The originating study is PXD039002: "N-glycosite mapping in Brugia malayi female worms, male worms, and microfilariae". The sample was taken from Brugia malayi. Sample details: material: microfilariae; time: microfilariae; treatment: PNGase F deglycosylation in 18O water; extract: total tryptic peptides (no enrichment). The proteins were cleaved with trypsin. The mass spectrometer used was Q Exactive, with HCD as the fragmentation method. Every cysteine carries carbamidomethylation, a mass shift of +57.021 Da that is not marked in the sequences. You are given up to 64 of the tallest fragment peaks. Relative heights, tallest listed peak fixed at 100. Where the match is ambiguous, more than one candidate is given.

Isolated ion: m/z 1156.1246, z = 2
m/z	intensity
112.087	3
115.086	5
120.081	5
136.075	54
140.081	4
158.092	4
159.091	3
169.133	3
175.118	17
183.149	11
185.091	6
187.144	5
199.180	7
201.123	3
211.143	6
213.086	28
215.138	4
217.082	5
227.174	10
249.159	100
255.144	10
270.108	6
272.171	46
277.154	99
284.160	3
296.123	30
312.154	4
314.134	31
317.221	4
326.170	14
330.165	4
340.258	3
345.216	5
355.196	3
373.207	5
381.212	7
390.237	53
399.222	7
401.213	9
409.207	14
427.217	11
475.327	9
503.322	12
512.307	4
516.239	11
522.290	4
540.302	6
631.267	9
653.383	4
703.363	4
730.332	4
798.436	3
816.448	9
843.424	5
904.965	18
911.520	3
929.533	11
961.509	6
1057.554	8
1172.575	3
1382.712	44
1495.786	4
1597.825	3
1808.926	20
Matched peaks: R-NH3 immonium (112.087) | Y immonium (136.075) | y1-NH3 (158.092) | y1 (175.118) | internal-LP-CO (183.149) | internal-PD-CO (185.091) | internal-TI-CO (187.144) | internal-II-CO (199.180) | internal-LP (211.143) | internal-PD (213.086) | internal-TI (215.138) | internal-DT (217.082) | internal-II (227.174) | a2 (249.159) | y2-NH3 (255.144) | y2 (272.171) | b2 (277.154) | internal-PDT-H2O (296.123) | internal-DTI-H2O (312.154) | internal-PDT (314.134) | internal-LPD (326.170) | internal-DTI (330.165) | internal-IIL (340.258) | b3 (390.237) | y3 (401.213) | internal-LPDT (427.217) | a4 (475.327) | b4 (503.322) | y4 (516.239) | internal-PLDTL (540.302) | y5 (631.267) | internal-PLDTLL (653.383) | y6 (730.332) | b7-H2O (798.436) | b7 (816.448) | y7 (843.424) | y16 2+ (904.965) | b8-H2O (911.520) | b8 (929.533) | y17 2+ (961.509) | y9 (1057.554) | y10 (1172.575) | y12 (1382.712) | y13 (1495.786) | y16 (1808.926)
ID: YIILPDTIPLDTLLVDDEPR (prob. 99%)
PTMs: none | Formula: C106H171N23O34 | Precursor error: -0.5 ppm | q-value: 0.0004 | Protein match: Small nuclear ribonucleoprotein Sm D1 (Bma-snr-3, A0A0J9XYF9) | Position in protein: 67-86 | Observed mass: 2310.235 Da